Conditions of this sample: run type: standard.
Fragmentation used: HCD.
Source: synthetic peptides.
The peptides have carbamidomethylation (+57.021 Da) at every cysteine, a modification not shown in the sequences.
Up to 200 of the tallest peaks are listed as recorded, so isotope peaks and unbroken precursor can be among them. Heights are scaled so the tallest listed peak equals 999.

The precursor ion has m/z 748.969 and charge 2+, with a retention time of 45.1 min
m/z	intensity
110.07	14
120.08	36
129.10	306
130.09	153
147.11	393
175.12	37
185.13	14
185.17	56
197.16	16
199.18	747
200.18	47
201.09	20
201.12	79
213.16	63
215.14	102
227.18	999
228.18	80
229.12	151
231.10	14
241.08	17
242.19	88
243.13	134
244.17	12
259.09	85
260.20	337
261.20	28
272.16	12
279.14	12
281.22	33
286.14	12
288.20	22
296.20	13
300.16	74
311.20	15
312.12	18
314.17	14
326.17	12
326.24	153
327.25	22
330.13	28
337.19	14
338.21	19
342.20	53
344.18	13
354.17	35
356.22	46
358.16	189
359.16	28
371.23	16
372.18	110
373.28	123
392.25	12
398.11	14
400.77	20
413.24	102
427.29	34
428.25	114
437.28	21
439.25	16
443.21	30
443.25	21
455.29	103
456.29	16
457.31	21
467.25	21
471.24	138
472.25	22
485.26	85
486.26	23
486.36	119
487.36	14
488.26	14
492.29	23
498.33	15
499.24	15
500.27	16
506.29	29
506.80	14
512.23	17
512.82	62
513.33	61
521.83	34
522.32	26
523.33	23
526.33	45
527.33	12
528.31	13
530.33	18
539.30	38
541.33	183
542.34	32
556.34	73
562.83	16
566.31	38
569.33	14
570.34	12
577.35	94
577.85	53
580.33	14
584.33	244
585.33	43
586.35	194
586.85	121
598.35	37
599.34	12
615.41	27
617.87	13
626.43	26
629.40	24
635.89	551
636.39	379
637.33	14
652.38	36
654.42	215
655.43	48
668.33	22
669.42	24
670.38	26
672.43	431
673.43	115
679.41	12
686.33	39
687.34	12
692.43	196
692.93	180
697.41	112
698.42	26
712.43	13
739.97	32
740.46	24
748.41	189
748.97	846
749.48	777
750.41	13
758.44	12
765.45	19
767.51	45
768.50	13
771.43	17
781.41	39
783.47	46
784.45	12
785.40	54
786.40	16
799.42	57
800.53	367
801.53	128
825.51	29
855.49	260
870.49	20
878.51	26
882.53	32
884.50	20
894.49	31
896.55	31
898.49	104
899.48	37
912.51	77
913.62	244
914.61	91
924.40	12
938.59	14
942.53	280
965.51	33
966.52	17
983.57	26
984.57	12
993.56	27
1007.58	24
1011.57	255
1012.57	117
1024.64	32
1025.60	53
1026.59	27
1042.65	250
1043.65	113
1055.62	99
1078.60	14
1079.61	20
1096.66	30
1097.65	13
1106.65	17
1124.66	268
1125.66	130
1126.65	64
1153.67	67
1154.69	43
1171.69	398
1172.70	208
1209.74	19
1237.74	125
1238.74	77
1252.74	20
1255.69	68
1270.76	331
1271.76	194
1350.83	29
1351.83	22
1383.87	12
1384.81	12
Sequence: LLVEEIKGEILLK (0.99)
Mods: none
Molecular formula: C70H125N15O20
Share of listed intensity explained: 78%
Precursor neutral mass: 1495.923 Da
Fragment ions: 147.11 y1, 260.20 y2, 373.28 y3, 486.36 y4, 615.41 y5, 672.43 y6, 800.53 y7, 400.77 y7^2+, 913.62 y8, 457.31 y8^2+, 1042.65 y9, 521.83 y9^2+, 1171.69 y10, 586.35 y10^2+, 1270.76 y11, 635.89 y11^2+, 692.43 y12^2+, 227.18 b2, 326.24 b3, 455.29 b4, 584.33 b5, 697.41 b6, 825.51 b7, 882.53 b8, 1011.57 b9, 506.29 b9^2+, 1124.66 b10, 562.83 b10^2+, 1237.74 b11, 1350.83 b12, 129.10 y1-H2O, 130.09 y1-NH3, 242.19 y2-H2O, 654.42 y6-H2O, 392.25 y7-NH3^2+, 1024.64 y9-H2O, 512.82 y9-H2O^2+, 1153.67 y10-H2O, 577.35 y10-H2O^2+, 437.28 b4-H2O, 566.31 b5-H2O, 679.41 b6-H2O, 993.56 b9-H2O, 1106.65 b10-H2O, 199.18 a2, 427.29 a4, 556.34 a5, 669.42 a6, 983.57 a9, 1096.66 a10, 739.97 parent-H2O^2+, 740.46 parent-NH3^2+, 748.97 parent^2+, 185.17 internal LV-CO, 201.12 internal VE-CO, 213.16 internal LV, 229.12 internal VE, 231.10 internal EE-CO, 241.08 internal EE-H2O, 259.09 internal EE, 300.16 internal GEI, 338.21 internal EIL-H2O, 342.20 internal LVE, 356.22 internal EIL, 358.16 internal VEE, 371.23 internal EIK, 413.24 internal GEIL, 428.25 internal EIKG, 471.24 internal LVEE, 500.27 internal EEIK, 200.18 a2 isotope, 228.18 b2 isotope, 261.20 y2 isotope, 327.25 b3 isotope, 359.16 internal VEE isotope, 456.29 b4 isotope, 472.25 internal LVEE isotope, 487.36 y4 isotope, 506.80 b9^2+ isotope, 577.85 y10-H2O^2+ isotope, 585.33 b5 isotope, 586.85 y10^2+ isotope, 636.39 y11^2+ isotope, 655.43 y6-H2O isotope, 673.43 y6 isotope, 692.93 y12^2+ isotope, 698.42 b6 isotope, 749.48 parent^2+ isotope, 801.53 y7 isotope, 914.61 y8 isotope, 1012.57 b9 isotope, 1043.65 y9 isotope, 1097.65 a10 isotope, 1125.66 b10 isotope, 1172.70 y10 isotope, 1238.74 b11 isotope, 1271.76 y11 isotope, 1351.83 b12 isotope
Probably mixed in: LEEALSPEVLELR, charge 2, m/z 749.41; its peaks: 175.12 y1, 243.13 b2, 288.20 y2, 372.18 b3, 443.21 b4, 530.33 y4, 629.40 y5, 758.44 y6, 855.49 y7, 942.53 y8, 1055.62 y9, 1126.65 y10, 1255.69 y11